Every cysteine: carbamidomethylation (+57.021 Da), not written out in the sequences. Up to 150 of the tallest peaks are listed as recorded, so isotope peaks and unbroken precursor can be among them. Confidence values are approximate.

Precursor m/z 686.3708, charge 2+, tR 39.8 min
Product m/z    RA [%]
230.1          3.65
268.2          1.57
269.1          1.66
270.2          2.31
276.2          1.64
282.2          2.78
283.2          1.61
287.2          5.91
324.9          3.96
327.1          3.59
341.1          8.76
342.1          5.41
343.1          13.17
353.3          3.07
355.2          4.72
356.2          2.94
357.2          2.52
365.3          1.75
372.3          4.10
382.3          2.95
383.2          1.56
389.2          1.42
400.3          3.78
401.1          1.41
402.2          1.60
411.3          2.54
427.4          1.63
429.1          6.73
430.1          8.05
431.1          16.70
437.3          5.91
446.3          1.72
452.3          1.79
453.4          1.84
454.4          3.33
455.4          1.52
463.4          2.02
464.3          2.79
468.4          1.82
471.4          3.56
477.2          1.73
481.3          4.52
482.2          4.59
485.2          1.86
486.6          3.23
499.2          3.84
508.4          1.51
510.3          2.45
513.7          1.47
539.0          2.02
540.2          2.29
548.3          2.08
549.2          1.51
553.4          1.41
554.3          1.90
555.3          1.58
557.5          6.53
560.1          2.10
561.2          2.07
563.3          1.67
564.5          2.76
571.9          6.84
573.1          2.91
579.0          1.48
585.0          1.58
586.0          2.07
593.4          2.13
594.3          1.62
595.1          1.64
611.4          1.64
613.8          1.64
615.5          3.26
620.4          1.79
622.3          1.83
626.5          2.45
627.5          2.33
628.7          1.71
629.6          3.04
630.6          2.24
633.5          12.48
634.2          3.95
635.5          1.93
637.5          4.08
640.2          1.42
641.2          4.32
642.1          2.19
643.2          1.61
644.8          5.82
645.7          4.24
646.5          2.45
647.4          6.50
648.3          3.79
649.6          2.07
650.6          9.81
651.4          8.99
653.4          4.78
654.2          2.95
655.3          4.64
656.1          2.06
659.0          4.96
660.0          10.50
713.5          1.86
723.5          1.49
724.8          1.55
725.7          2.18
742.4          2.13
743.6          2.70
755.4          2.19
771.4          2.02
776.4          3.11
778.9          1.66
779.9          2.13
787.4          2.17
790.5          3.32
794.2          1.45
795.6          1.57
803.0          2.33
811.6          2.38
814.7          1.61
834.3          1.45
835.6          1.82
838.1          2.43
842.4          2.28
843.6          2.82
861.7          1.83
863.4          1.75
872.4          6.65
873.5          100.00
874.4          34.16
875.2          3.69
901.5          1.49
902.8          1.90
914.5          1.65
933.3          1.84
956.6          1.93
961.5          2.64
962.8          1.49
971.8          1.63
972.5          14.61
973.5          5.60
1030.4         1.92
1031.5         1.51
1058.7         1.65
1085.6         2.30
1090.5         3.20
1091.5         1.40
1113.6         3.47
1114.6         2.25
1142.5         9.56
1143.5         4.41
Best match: TQGLVPEHVETR[Label:13C(6)] (99%)
PTMs: a heavy SILAC label on R12
Mass error: +1.5 ppm
Matched intensity: 38%
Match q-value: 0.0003
Residues the ladder does not order: T1-Q2, T11-R12
Ion assignments:
b(2) 230.1
y(2) 282.2
b(3) 287.2
a(4) 372.3
b(4)-H2O 382.3
b(4) 400.3
b(4) isotope 401.1
y(3) 411.3
a(5) 471.4
b(5)-H2O 481.3
b(5)-NH3 482.2
b(5) 499.2
y(4) 510.3
y(5) 647.4
y(6) 776.4
y(7) 873.5
y(7) isotope 874.4
b(9) 961.5
y(8) 972.5
y(8) isotope 973.5
y(9) 1085.6
b(10) 1090.5
b(10) isotope 1091.5
y(10) 1142.5
y(10) isotope 1143.5

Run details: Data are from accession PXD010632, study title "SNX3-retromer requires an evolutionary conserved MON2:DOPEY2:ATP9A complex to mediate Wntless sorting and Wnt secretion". Material from Homo sapiens was analysed. Sample details: strain: RPE-1; material: cell lysate; extract: GFP nanotrap immunoprecipitation; silac channels: GFP (light), GFP-SNX3 (medium), GFP-SNX12 (heavy). enzyme=trypsin. Measured on LTQ Orbitrap Velos (CID). Fragment m/z values are accurate only to about 0.5.